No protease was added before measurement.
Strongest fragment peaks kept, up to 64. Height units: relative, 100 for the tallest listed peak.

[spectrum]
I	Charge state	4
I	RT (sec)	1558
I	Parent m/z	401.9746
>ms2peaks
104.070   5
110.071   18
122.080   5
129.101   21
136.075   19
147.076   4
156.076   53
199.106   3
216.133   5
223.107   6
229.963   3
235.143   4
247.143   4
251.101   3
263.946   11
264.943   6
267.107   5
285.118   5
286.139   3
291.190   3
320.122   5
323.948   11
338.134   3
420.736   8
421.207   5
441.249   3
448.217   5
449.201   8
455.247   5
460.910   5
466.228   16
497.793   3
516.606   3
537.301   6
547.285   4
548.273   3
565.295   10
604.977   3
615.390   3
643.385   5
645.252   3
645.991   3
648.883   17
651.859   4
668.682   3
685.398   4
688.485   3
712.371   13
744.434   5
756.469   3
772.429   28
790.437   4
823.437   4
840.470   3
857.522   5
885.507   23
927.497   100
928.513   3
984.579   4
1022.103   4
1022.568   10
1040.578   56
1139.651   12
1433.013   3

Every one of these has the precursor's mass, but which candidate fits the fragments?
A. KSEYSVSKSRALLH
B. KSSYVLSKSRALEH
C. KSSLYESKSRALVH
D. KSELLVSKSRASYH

Candidate B.

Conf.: very high
What each peak is:
156.076: y1+ +H
285.118: y2+ +E
712.371: y6+
840.470: y7+ +K
420.736: y7++
927.497: y8+ +S
1040.578: y9+ +L
1139.651: y10+ +V
651.859: y11++ +Y
216.133: b2+ +KS
466.228: b4+ +SY
565.295: b5+ +V
267.107: y2-H2O+
823.437: y7-NH3+
455.247: y8-H2O++
1022.568: y9-H2O+
199.106: b2-NH3+
286.139: b3-NH3+
448.217: b4-H2O+
449.201: b4-NH3+
547.285: b5-H2O+
548.273: b5-NH3+
537.301: a5+
223.107: int. SY-CO
251.101: int. SY
320.122: int. SSY-H2O
338.134: int. SSY
110.071: H immonium
136.075: Y immonium